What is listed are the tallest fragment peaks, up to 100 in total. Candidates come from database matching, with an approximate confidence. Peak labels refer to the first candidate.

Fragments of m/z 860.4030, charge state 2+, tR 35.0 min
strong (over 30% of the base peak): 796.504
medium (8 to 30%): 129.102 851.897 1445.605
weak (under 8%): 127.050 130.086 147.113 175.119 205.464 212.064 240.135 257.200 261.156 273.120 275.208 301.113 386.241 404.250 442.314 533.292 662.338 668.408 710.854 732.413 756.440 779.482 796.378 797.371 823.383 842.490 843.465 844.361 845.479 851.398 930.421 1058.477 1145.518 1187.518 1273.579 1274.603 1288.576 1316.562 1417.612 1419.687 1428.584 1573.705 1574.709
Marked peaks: 147.113 -> y1, 275.208 -> y2, 404.250 -> y3, 533.292 -> y4, 662.338 -> y5, 1419.687 -> y11, 301.113 -> b2, 1058.477 -> b8, 1187.518 -> b9, 1316.562 -> b10, 1445.605 -> b11, 1573.705 -> b12, 129.102 -> y1-H2O, 130.086 -> y1-NH3, 386.241 -> y3-H2O, 1428.584 -> b11-NH3, 273.120 -> a2, 1417.612 -> a11, 851.398 -> prec-H2O++, 851.897 -> prec-NH3++, 1574.709 -> b12 13C
Putative peptide: [Carbamidomethyl]-NEETLREEEEEKK 0.75 / something else 0.25
Measured neutral mass: 1718.791 Da

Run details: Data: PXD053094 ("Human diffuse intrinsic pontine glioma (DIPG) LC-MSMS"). The sample originates from Homo sapiens. Enzymatic digestion was performed using trypsin. MS2 spectra: HCD, acquired on Q Exactive HF.